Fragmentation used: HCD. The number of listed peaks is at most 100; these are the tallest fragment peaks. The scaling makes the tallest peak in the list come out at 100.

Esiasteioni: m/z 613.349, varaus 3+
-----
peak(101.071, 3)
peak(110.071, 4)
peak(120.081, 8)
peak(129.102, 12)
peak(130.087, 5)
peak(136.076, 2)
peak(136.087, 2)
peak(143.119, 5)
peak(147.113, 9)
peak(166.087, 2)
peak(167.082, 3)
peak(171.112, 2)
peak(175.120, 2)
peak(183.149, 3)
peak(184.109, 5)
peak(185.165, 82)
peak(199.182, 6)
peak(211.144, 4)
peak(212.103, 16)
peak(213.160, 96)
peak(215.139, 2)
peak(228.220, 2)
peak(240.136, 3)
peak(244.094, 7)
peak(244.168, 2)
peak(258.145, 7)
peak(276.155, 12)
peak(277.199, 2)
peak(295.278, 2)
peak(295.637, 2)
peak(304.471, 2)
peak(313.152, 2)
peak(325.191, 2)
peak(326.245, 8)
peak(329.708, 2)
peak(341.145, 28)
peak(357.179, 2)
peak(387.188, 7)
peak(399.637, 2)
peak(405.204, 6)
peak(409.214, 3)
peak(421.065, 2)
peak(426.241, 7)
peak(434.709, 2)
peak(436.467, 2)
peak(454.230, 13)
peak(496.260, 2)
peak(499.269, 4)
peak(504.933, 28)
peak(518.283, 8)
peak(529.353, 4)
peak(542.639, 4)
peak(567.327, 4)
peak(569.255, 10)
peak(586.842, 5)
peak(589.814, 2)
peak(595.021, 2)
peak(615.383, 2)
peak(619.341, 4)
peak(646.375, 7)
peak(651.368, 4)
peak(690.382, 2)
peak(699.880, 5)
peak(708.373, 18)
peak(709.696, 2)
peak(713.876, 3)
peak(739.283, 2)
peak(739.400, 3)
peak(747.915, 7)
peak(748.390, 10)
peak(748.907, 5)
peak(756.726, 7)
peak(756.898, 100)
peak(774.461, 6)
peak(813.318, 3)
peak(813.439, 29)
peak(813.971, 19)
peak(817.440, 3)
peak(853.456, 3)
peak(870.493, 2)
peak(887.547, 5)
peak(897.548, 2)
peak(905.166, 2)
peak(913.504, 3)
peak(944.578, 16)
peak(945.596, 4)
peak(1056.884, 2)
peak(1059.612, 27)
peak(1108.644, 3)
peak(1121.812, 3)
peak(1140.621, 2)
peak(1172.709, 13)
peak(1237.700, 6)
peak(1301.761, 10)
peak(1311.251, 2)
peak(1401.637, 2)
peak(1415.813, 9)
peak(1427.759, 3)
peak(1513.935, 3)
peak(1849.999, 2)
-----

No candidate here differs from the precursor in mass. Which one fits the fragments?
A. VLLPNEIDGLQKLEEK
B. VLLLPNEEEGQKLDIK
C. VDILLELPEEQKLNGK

Option: A; peptide: VLLPNEIDGLQKLEEK. Counting the matched b and y ions gives 9 for A, 5 for B and 1 for C.

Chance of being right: 0.99
What each peak is: {"Q immonium": 101.071, "y1-H2O": 129.102, "y1-NH3": 130.087, "internal GL-CO": 143.119, "y1": 147.113, "internal GL": 171.112, "internal LP-CO": 183.149, "internal PN-CO": 184.109, "a2": 185.165, "internal LP": 211.144, "internal PN": 212.103, "b2": 213.160, "internal NE": 244.094, "y2-H2O": 258.145, "y2": 276.155, "b3": 326.245, "internal PNE": 341.145, "internal NEI": 357.179, "y3-H2O": 387.188, "internal LPNE": 454.230, "y13^3+": 504.933, "y4": 518.283, "internal PNEID": 569.255, "y5": 646.375, "y12^2+": 708.373, "y13-NH3^2+": 748.390, "y13^2+": 756.898, "y14^2+": 813.439, "y7-NH3": 870.493, "b13-H2O": 1415.813}